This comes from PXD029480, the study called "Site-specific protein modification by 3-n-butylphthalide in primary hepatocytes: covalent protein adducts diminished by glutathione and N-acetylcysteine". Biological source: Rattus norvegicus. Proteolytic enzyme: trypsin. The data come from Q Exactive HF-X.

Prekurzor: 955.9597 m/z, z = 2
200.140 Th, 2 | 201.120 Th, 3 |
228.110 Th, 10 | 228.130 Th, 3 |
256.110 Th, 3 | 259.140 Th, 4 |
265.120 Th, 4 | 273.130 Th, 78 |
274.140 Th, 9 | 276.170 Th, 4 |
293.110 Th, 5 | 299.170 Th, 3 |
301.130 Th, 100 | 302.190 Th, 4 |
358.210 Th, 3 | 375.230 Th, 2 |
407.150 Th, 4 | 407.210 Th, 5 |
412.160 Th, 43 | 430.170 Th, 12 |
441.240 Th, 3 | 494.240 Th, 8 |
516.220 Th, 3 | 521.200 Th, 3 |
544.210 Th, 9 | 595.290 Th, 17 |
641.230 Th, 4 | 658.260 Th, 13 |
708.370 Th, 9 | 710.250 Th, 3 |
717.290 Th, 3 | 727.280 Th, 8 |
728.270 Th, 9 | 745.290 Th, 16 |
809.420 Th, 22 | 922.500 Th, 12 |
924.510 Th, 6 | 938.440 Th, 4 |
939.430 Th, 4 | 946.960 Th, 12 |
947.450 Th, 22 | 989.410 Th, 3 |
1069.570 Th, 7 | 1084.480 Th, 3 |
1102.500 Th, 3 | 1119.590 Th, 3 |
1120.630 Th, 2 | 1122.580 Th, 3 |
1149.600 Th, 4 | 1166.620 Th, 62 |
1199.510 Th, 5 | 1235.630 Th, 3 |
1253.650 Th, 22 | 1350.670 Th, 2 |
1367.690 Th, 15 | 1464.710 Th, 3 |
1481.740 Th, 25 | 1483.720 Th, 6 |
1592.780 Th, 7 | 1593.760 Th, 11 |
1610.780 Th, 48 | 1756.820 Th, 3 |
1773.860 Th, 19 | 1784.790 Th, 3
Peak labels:
y2	276.170
y3	407.210
y4	494.240
y5	595.290
y6	708.370
y7	809.420
y8	922.500
y9	1069.570
y10	1166.620
y11	1253.650
y12	1367.690
y13	1481.740
y14	1610.780
y15	1773.860
b2	301.130
b3	430.170
b4	544.210
b5	658.260
b6	745.290
b8	989.410
b9	1102.500
y2-17	259.140
y10-17	1149.600
y11-18	1235.630
y12-17	1350.670
y13-17	1464.710
y14-18	1592.780
y14-17	1593.760
y15-17	1756.820
b3-18	412.160
b5-17	641.230
b6-18	727.280
b6-17	728.270
b9-18	1084.480
a2	273.130
a4	516.220
a6	717.290
p-18(2+)	946.960
p-17(2+)	947.450
int PFL	358.210
int YENN	521.200
Best candidate: HYENNSPFLTITSMTR
How sure: near certain
Modifications: none
Chemical formula: C83H127N23O27S
Theoretical neutral mass: 1909.8992 Da
Precursor error: +2.9 ppm
Matched intensity: 87%
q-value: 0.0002
Protein match: Dolichyl-diphosphooligosaccharide--protein glycosyltransferase subunit 1 (Rpn1, P07153)
Protein positions: 215-230
Species: Rattus norvegicus
Neutral mass: 1909.905 Da
Peptide ends: one end was not made by the enzyme